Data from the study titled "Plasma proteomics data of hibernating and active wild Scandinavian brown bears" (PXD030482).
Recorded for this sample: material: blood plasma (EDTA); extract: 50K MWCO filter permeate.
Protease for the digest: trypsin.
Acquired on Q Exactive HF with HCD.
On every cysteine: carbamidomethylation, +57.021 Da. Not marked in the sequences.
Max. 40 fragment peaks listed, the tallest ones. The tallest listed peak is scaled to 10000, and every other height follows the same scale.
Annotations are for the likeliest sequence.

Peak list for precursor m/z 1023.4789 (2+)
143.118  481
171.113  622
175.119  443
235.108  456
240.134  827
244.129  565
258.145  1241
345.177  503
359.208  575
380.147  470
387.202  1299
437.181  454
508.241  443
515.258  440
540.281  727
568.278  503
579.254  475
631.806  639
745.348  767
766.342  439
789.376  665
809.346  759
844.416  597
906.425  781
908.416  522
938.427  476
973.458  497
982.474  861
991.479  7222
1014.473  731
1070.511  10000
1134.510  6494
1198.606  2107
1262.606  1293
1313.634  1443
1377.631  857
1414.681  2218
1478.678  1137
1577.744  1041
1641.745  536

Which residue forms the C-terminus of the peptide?
Arginine (R)

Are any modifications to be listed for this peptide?
Yes, the following: oxidation on M16.

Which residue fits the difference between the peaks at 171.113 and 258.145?
They sit 87.032 apart, and that matches serine (S) (residue mass 87.032).

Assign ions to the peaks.
143.12 [a2]; 171.11 [b2]; 175.12 [y1]; 235.11 [int(SF)]; 240.13 [b3-H2O]; 244.13 [int(DK)]; 258.15 [b3]; 345.18 [int(TDK)]; 380.15 [int(YTD)]; 387.20 [b4-H2O]; 508.24 [int(YTDK)]; 515.26 [y4-CH4SO]; 540.28 [a5]; 568.28 [b5]; 579.25 [y4]; 631.81 [y10^2]; 745.35 [y6-CH4SO]; 766.34 [b7-H2O]; 809.35 [y6]; 844.42 [y7-CH4SO]; 906.43 [y15-CH4SO^2]; 908.42 [y7]; 938.43 [y15^2]; 973.46 [y8-CH4SO]; 991.48 [b9-H2O]; 1014.47 [prec-H2O^2]; 1070.51 [y9-CH4SO]; 1134.51 [y9]; 1198.61 [y10-CH4SO]; 1262.61 [y10]; 1313.63 [y11-CH4SO]; 1377.63 [y11]; 1414.68 [y12-CH4SO]; 1478.68 [y12]; 1577.74 [y13-CH4SO]; 1641.75 [y13]

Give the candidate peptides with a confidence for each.
1) GLSFYTDKPEVTEEQM(ox)R (almost certain, 99%)

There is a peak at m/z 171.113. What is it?
At m/z 171.113: b2, corresponding to the first 2 residues (GL), charge 1+.

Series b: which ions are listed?
b2, b3 and b5.

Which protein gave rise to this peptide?
Alpha-1-acid glycoprotein (LOC123788037, A0A452RVJ1, Ursus americanus), residues 141 to 157 (other genes whose proteins hold it: 2).